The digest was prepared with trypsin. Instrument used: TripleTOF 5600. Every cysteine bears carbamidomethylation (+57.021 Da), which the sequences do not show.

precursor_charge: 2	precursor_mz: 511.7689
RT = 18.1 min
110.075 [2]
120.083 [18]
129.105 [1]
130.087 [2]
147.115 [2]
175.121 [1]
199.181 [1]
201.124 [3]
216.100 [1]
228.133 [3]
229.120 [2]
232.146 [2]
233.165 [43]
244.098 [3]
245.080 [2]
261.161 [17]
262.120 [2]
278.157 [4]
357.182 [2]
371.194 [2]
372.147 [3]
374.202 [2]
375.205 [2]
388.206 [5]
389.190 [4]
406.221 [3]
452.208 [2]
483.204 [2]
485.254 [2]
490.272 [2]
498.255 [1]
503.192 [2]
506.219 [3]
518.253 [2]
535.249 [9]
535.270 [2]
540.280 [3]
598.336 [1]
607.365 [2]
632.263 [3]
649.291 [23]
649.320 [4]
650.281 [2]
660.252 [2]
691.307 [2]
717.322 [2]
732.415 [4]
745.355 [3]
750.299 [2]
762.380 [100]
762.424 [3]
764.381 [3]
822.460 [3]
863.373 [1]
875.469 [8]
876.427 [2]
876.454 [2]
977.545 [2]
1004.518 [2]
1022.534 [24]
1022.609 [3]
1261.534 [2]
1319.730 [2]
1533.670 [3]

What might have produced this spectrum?
FIINEQMK
Estimated confidence: 99%
Other possibilities: none close

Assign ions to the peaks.
| m/z | ion |
|---|---|
| 120.08 | immonium F |
| 130.09 | y1-NH3 |
| 147.12 | y1 |
| 228.13 | int. IN |
| 233.17 | a2 |
| 261.16 | b2 |
| 278.16 | y2 |
| 389.19 | y3-NH3 |
| 503.19 | int. NEQM |
| 535.25 | y4 |
| 632.26 | y5-NH3 |
| 649.29 | y5 |
| 745.36 | y6-NH3 |
| 762.38 | y6 |
| 875.47 | y7 |
| 876.43 | b7 |
| 1022.53 | prec |

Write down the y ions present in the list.
y1, y2, y4, y5, y6 and y7.